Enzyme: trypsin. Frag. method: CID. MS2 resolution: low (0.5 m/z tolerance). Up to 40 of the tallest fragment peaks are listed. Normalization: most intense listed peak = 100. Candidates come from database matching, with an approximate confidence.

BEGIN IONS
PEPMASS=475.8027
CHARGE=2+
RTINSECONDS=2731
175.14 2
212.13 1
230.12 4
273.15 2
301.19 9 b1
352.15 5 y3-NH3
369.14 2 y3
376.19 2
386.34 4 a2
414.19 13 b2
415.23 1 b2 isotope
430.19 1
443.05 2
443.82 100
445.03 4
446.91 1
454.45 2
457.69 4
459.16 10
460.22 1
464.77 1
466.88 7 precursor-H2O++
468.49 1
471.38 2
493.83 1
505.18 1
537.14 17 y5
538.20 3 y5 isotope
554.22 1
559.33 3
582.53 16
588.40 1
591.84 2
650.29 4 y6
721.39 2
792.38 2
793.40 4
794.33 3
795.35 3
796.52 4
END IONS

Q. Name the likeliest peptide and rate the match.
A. (tmt)-AIPAPPR
Confidence: 0.90